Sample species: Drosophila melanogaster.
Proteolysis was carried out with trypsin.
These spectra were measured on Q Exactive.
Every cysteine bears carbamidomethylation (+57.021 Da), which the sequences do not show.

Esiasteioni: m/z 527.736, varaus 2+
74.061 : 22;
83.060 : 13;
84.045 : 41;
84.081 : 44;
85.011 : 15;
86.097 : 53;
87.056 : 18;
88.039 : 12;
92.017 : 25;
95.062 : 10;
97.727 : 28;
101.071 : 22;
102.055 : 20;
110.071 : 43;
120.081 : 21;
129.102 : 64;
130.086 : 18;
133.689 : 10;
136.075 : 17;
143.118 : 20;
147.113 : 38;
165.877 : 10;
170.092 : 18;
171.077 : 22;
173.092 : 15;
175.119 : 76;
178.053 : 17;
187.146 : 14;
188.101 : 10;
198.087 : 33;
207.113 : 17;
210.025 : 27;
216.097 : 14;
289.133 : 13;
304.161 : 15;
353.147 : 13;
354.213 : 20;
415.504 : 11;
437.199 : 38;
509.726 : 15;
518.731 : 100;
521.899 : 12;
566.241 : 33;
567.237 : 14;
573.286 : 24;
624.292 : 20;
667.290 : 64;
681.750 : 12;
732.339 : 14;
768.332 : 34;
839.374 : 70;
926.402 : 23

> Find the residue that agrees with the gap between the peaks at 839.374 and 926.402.
A residue mass of 87.032, that of serine (S), matches the observed gap of 87.028.

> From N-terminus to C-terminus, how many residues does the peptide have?
A total of 9 residues.

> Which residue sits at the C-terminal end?
R, arginine.

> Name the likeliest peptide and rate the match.
QSATTEMMR
ID confidence: secure

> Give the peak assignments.
precursor-H2O^2+ 518.73; y1 175.12; y7 839.37; y5 667.29; Imm-E-H2O 84.05; y3 437.20; y6 768.33; y4 566.24; b2-H2O 198.09; y8 926.40; a1 101.07; Imm-T 74.06; Imm-E 102.06; b2 216.10; y2-NH3 289.13; a2 188.10

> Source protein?
Twenty-four, isoform B (tyf, Q9W4M7), residues 851 to 859.

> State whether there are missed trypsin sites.
It has none.